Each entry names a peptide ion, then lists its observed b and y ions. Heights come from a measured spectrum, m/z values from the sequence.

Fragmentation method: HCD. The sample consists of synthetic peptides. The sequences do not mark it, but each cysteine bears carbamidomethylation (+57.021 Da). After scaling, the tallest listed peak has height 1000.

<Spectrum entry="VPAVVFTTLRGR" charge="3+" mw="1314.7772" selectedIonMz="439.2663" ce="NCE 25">
<x>175.119 197.128 232.140 268.166 301.690 352.214 367.234 425.748 466.302 475.283 524.817 560.335 602.373 608.862 703.421 850.489 949.558</x>
<height>9 74 5 70 2 8 26 110 1 306 497 1000 3 733 4 5 2</height>
<annotation>"y1" "b2" "y2" "b3" "y5²⁺" "y6²⁺" "b4" "y7²⁺" "b5" "y8²⁺" "y9²⁺" "y10²⁺" "y5" "y11²⁺" "y6" "y7" "y8"</annotation>
</Spectrum>

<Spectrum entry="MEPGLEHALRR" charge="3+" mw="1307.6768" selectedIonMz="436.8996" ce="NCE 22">
<x>175.119 261.090 326.704 331.220 358.143 447.767 476.278 515.341 524.804 528.249 589.325</x>
<height>6 140 6 2 1 5 26 1 1000 1 64</height>
<annotation>"y1" "b2" "y5²⁺" "y2" "b3" "y7²⁺" "y8²⁺" "y4" "y9²⁺" "b5" "y10²⁺"</annotation>
</Spectrum>

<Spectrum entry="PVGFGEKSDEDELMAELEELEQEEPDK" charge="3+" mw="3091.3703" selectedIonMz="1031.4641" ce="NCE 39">
<x>147.113 197.128 254.150 262.140 359.193 401.218 488.235 581.257 587.282 617.278 645.778 702.320 745.336 874.379 917.436 987.463 1046.479 1161.506 1245.548 1403.633</x>
<height>360 564 288 445 1000 77 161 91 193 130 65 106 100 122 119 69 81 132 69 66</height>
<annotation>"y1" "b2" "b3" "y2" "y3" "b4" "y4" "b11²⁺" "b6" "y5" "b12²⁺" "b13²⁺" "y6" "y7" "b9" "y8" "b10" "b11" "y10" "b13"</annotation>
</Spectrum>